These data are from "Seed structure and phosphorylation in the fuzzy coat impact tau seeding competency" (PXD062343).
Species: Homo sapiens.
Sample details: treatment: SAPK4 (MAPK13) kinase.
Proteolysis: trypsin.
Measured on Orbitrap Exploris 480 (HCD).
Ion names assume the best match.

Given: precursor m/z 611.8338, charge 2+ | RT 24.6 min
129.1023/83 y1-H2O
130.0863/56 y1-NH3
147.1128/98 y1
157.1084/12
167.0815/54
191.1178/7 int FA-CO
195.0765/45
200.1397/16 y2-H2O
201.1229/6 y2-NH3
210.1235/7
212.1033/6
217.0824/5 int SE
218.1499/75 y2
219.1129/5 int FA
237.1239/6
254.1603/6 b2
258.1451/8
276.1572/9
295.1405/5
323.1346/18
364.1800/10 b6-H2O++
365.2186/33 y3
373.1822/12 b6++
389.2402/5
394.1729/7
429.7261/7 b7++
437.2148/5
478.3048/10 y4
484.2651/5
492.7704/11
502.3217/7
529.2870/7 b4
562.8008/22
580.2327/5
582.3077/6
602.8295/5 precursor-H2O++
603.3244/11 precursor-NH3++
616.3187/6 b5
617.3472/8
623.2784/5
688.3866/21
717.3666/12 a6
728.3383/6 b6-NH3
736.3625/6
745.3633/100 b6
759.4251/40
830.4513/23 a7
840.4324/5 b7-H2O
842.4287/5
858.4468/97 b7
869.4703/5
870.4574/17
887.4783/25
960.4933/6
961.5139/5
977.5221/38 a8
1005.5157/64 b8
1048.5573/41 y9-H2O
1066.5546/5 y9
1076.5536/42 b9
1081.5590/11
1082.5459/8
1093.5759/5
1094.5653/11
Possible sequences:
1. RPFQSEIFAK: 50%
2. RPFQSELFAK: 50%
The I/L forms fit the peaks equally well.